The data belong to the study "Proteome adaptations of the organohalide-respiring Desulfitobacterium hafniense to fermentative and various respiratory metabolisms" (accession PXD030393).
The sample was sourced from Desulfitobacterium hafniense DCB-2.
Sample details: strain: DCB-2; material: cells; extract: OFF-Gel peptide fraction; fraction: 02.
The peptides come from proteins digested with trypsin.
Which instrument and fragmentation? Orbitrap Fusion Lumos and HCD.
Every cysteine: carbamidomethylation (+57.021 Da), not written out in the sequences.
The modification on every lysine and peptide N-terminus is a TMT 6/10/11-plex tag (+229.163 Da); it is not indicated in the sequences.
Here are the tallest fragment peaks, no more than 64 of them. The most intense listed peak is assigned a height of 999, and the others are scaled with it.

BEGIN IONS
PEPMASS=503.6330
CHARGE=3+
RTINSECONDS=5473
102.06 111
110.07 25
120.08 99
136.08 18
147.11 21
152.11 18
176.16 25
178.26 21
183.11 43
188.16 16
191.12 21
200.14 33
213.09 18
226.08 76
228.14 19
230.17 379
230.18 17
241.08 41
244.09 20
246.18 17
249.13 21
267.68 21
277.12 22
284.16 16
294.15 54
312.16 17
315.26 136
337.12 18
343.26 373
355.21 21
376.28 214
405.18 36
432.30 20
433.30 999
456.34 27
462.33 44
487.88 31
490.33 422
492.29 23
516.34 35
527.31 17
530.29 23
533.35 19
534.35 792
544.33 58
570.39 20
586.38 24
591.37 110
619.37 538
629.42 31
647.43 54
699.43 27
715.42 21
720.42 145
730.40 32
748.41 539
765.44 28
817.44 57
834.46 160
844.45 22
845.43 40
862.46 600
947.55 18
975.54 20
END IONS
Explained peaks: 376.28 is y1 +K; 433.30 is y2 +G; 534.35 is y3 +T; 267.68 is y3++; 647.43 is y4 +L; 343.26 is b1 +I; 490.33 is b2 +F; 619.37 is b3 +E; 748.41 is b4 +E; 862.46 is b5 +N; 975.54 is b6 +L; 516.34 is y3-H2O; 629.42 is y4-H2O; 730.40 is b4-H2O; 844.45 is b5-H2O; 845.43 is b5-NH3; 315.26 is a1; 462.33 is a2; 591.37 is a3; 720.42 is a4; 834.46 is a5; 947.55 is a6; 200.14 is int(NL-CO); 226.08 is int(EN-H2O); 228.14 is int(NL); 244.09 is int(EN); 249.13 is int(FE-CO); 277.12 is int(FE); 102.06 is Imm-E; 120.08 is Imm-F; 230.17 is tag ion
Proposed sequence: IFEENLTGK
Estimated probability: 99%
Chemical formula: C63[13C]8H115N13[15N]2O20
Calculated mass: 1507.8652 Da
Precursor mass error: +7.9 ppm
Backbone bonds with an ion: 8 of 8
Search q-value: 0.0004
Protein match: Transcriptional regulator, GntR family (Dhaf_0194, B8FZH9)
Neutral mass: 1507.877 Da
Order not fixed by the main ion series: none